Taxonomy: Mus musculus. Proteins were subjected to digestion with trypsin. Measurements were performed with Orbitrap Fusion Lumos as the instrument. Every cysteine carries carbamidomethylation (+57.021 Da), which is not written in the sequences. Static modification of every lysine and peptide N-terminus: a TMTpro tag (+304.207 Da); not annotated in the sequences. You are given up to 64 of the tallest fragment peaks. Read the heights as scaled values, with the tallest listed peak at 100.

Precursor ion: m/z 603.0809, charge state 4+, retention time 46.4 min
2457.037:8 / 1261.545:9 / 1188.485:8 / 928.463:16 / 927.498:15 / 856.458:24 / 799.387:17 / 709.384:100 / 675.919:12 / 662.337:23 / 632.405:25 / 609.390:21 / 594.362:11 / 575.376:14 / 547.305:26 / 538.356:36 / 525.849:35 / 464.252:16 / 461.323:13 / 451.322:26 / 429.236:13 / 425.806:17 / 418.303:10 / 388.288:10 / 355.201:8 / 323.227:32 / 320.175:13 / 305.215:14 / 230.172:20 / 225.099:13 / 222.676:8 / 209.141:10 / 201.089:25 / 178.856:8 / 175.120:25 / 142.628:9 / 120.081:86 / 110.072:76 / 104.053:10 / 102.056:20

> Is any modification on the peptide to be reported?
Nope.

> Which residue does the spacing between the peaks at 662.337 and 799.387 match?
A difference of 137.050 is observed; it matches histidine (H), residue mass 137.059.

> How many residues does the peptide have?
Its length is 15 residues.

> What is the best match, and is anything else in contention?
1. LKAEVNSMEHDLMQR | confident

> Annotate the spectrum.
102.056: Imm-E
104.053: Imm-M
110.072: Imm-H
175.120: y1+
305.215: intact tag
418.303: b1+
425.806: b2++
461.323: b3++
525.849: b4++
547.305: y4+
575.376: b5++
632.405: b6++
662.337: y5+
675.919: b7++
799.387: y6+
Likely interfering peptide: FAADFAAEAASK, 3+, precursor 603.00. Ions: y1+ 451.322, y2+ 538.356, b3+ 594.362, y3+ 609.390, b4+ 709.384, b5+ 856.458, b6+ 927.498